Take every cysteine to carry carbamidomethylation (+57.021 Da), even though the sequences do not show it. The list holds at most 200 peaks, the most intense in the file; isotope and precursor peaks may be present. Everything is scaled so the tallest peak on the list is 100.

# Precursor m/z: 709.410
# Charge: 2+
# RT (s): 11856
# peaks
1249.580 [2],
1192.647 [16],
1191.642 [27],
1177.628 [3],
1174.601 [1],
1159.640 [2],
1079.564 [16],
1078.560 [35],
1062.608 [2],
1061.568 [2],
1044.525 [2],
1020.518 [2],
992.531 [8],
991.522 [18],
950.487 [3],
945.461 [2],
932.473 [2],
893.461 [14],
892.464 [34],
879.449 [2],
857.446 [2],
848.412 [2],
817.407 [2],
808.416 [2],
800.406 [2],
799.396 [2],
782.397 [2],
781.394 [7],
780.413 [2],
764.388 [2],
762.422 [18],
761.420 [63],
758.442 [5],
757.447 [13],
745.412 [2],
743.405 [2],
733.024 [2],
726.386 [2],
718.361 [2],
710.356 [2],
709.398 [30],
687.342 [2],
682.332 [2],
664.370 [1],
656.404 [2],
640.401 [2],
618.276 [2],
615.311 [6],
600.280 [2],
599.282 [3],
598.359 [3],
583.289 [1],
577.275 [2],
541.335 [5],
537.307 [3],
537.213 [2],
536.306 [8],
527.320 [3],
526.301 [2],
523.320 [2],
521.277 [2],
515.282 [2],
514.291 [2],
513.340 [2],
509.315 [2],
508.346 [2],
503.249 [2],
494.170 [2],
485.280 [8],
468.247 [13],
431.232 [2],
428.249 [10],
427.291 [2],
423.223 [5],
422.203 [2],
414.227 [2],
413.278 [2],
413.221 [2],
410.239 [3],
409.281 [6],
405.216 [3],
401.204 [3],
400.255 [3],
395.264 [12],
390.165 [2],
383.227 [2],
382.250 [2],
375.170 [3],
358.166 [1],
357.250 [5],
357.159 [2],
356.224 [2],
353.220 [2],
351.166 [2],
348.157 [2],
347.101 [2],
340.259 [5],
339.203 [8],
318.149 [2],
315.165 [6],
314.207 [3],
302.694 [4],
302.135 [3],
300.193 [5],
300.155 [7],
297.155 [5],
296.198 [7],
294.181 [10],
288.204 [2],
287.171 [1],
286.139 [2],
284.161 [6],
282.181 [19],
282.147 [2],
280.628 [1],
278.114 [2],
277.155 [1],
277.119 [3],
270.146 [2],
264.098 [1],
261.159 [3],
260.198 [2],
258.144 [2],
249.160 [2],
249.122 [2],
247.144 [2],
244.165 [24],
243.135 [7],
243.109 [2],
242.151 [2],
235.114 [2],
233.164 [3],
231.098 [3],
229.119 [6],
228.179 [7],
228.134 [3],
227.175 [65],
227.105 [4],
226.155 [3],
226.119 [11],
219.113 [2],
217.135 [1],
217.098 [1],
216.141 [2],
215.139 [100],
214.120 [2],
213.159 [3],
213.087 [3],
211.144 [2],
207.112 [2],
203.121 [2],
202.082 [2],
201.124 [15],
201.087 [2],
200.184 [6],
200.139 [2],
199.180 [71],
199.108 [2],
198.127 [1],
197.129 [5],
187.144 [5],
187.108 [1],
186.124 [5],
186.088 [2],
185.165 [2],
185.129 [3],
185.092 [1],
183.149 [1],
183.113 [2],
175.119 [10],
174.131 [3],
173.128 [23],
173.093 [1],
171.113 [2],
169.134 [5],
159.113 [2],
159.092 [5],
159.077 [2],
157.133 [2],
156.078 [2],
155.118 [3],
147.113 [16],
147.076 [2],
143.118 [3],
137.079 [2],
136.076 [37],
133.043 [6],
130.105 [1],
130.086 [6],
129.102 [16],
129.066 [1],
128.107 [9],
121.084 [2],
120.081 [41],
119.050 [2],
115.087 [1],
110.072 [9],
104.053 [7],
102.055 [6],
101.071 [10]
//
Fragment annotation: 101.071: imm(Q), 102.055: imm(E), 104.053: imm(M), 120.081: imm(F), 121.084: imm(F) isotope, 129.102: y1-H2O, 130.086: y1-NH3, 130.105: y1-H2O isotope, 147.113: y1, 159.113: int. SV-CO, 173.128: int. LS-CO, 174.131: int. LS-CO isotope, 183.113: int. LS-H2O, 187.108: int. SV, 199.180: a2, 200.184: a2 isotope, 201.124: int. LS, 215.139: int. LE-CO, 216.141: int. LE-CO isotope, 226.119: int. PQ, 227.175: b2, 228.179: b2 isotope, 242.151: int. QL, 243.135: int. LE, 249.122: int. EF-CO, 277.119: int. EF, 277.155: y2-NH3, 282.181: int. LSV-H2O, 294.181: y2, 296.198: int. LLS-H2O, 300.193: int. LSV, 314.207: int. LLS, 318.149: int. SVM, 339.203: int. PQL, 340.259: b3, 357.159: int. MPQ, 405.216: y3-H2O, 409.281: b4-H2O, 413.278: int. LLSV, 423.223: y3, 427.291: b4, 431.232: int. LSVM, 468.247: int. PQLE, 508.346: b5-H2O, 536.306: y4, 537.307: y4 isotope, 615.311: int. PQLEF, 664.370: y5, 743.405: y6-H2O, 761.420: y6, 762.422: y6 isotope, 892.464: y7, 893.461: y7 isotope, 991.522: y8, 992.531: y8 isotope, 1078.560: y9, 1079.564: y9 isotope, 1191.642: y10, 1192.647: y10 isotope
Rank 1: LLLSVMPQLEFK
Probability correct: 99%
Could also be: none
Molecular formula: C67H112N14O17S | Backbone bonds with an ion: 10 of 11 | From protein: Sister chromatid cohesion protein PDS5 homolog A (PDS5A, Q29RF7) | Location: 279-290 | Organism: Homo sapiens | Neutral mass: 1416.805 Da | Order not fixed by the main ion series: none

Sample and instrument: Sample organism: Homo sapiens. Recorded for this sample: strain: OVISE; material: cultured cells; genotype: ARID1A mutant with tet-inducible wild-type ARID1A; treatment: vehicle (DMSO); time: 96 h; medium: RPMI 1640 with 10% fetal calf serum. MS/MS fragmentation: HCD.